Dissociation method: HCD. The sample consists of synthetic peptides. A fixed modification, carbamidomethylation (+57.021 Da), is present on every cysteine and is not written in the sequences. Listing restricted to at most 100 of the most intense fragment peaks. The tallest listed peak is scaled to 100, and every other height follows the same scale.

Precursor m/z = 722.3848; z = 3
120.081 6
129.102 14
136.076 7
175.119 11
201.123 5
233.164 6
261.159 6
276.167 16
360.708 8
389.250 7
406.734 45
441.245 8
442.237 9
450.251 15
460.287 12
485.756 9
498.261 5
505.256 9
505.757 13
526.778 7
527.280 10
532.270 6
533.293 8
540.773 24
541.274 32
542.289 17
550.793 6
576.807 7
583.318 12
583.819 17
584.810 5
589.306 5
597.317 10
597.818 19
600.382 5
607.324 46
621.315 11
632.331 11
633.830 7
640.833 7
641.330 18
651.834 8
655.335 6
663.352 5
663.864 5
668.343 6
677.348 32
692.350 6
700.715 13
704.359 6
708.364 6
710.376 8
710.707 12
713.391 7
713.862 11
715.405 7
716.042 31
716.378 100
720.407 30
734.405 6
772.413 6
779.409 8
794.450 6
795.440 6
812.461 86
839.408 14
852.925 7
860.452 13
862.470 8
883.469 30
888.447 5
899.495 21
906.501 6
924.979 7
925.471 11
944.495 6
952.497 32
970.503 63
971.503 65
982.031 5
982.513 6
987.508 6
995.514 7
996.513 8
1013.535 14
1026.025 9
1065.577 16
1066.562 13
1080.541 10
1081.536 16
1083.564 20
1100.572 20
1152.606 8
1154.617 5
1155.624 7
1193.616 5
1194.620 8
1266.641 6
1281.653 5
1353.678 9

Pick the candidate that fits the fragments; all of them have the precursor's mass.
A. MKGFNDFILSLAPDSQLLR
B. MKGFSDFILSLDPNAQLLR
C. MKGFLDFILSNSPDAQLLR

MKGFLDFILSNSPDAQLLR, option C.

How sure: secure, 99%
Fragment matches: imm(F) = 120.081 | y1 = 175.119 | internal LS = 201.123 | internal FL-CO = 233.164 | internal FL = 261.159 | y7^2 = 406.734 | y8-H2O^2 = 441.245 | y8^2 = 450.251 | y9-H2O^2 = 498.261 | b9^2 = 533.293 | y10^2 = 550.793 | b10^2 = 576.807 | y5 = 600.382 | y11^2 = 607.324 | b11^2 = 633.830 | y12^2 = 663.864 | b12-H2O^2 = 668.343 | b12^2 = 677.348 | b6 = 692.350 | y6 = 715.405 | prec-H2O^3 = 716.378 | y7-H2O = 794.450 | y7-NH3 = 795.440 | y7 = 812.461 | b7 = 839.408 | y8 = 899.495 | y16^2 = 924.979 | y17-H2O^2 = 944.495 | b8 = 952.497 | b18-NH3^2 = 987.508 | y9-H2O = 995.514 | y9-NH3 = 996.513 | y9 = 1013.535 | b9 = 1065.577 | y10 = 1100.572 | b10 = 1152.606 | b11 = 1266.641 | b12 = 1353.678